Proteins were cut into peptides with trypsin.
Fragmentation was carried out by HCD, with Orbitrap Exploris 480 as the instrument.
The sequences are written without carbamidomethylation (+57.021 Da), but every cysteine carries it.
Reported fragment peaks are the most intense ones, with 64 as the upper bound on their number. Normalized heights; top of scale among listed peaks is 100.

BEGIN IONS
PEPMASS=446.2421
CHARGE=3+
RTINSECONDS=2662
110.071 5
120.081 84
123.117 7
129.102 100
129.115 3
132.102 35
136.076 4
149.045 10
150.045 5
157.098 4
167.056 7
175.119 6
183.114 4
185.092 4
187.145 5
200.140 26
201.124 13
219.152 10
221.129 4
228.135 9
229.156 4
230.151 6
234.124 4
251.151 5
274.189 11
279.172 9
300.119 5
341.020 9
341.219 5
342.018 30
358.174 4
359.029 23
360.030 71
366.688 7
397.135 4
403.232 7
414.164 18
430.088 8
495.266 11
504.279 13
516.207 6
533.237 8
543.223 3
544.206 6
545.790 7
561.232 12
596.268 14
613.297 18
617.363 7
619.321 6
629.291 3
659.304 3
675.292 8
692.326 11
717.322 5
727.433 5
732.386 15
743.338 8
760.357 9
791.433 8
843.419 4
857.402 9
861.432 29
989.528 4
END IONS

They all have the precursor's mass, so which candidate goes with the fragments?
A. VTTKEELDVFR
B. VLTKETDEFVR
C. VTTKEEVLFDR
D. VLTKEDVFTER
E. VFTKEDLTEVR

The answer is E, VFTKEDLTEVR.

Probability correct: 99%
Peak labels:
175.119: y1 +R
274.189: y2 +V
403.232: y3 +E
504.279: y4 +T
617.363: y5 +L
732.386: y6 +D
861.432: y7 +E
989.528: y8 +K
495.266: y8++
545.790: y9++ +T
619.321: y10++ +F
843.419: y7-H2O
219.152: a2
120.081: immonium F
129.115: immonium R